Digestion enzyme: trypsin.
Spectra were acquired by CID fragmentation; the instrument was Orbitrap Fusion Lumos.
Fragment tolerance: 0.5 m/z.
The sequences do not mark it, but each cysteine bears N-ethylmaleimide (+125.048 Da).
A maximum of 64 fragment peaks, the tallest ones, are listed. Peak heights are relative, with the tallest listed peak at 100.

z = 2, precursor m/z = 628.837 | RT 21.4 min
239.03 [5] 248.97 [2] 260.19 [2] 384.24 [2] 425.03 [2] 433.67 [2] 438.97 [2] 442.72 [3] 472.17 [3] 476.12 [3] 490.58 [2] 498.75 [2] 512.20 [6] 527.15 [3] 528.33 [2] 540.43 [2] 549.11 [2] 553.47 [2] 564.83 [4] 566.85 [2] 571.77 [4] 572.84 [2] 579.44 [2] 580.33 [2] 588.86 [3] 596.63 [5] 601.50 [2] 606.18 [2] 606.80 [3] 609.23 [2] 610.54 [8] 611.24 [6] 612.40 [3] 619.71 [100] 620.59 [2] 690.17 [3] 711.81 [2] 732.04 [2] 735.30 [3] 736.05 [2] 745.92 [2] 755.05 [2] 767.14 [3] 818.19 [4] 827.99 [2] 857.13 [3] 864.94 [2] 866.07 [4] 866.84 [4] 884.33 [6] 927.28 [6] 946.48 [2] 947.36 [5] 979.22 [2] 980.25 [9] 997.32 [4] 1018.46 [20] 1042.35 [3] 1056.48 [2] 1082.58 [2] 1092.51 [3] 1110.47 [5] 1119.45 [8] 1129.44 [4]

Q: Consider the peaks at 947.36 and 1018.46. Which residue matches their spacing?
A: Observed 71.10, residue mass 71.04, matched to alanine (A).

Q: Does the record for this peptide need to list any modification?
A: No, nothing to report.

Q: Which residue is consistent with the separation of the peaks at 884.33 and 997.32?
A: The interval measures 112.99 and matches leucine or isoleucine (L/I), residue mass 113.08.

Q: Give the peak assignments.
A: 239.03 (b2) | 260.19 (y2) | 472.17 (y4) | 549.11 (b5-H2O) | 619.71 (prec-H2O^2+) | 767.14 (b7-H2O) | 884.33 (b8) | 947.36 (y8) | 980.25 (b9-NH3) | 997.32 (b9) | 1018.46 (y9) | 1092.51 (b10-H2O) | 1110.47 (b10) | 1119.45 (y10)

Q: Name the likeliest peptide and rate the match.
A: HTAEQSMVLLK, probability 0.99

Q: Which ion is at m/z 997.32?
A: The peak at m/z 997.32 is b9: the first 9 residues (HTAEQSMVL), charge 1+.

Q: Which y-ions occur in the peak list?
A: y2, y4, y8, y9 and y10.

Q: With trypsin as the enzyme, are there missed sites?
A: No site was missed.

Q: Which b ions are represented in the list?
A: b2, b8, b9 and b10.